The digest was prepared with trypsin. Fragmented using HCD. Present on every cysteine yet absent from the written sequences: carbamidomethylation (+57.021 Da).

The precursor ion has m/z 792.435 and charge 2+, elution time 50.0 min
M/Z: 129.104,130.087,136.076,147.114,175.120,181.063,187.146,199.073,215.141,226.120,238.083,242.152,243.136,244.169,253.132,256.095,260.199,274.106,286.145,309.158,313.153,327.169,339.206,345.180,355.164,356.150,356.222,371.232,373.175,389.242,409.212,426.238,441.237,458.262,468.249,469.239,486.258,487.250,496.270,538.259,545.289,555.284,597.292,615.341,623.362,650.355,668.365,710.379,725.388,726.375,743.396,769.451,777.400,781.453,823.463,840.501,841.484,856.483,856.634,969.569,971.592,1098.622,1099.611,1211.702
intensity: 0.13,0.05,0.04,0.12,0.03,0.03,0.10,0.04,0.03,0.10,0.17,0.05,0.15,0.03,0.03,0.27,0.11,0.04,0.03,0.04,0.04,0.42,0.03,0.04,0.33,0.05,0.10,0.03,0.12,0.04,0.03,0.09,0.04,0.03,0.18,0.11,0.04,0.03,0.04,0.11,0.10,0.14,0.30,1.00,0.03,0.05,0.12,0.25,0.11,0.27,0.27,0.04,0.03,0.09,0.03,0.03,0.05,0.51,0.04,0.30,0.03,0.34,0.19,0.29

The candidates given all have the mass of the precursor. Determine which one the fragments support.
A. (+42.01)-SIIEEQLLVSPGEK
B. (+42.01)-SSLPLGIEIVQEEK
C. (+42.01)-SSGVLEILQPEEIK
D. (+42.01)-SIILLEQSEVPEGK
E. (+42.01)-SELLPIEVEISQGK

Answer: C

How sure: 0.99
Ion assignments:
y1-H2O+ 129.104
y1-NH3+ 130.087
y1+ 147.114
b2-H2O+ 199.073
int LE-CO 215.141
int QP 226.120
int LQ 242.152
int LE 243.136
b3-H2O+ 256.095
y2+ 260.199
b3+ 274.106
int LQP 339.206
a4+ 345.180
b4-H2O+ 355.164
int PEE 356.150
int LEI 356.222
y3-H2O+ 371.232
b4+ 373.175
y3+ 389.242
a5+ 458.262
b5-H2O+ 468.249
b5+ 486.258
b6-H2O+ 597.292
y5+ 615.341
b7-H2O+ 710.379
y6-H2O+ 725.388
y6-NH3+ 726.375
y6+ 743.396
b8-H2O+ 823.463
b8+ 841.484
y7+ 856.483
y8+ 969.569
y9+ 1098.622
y10+ 1211.702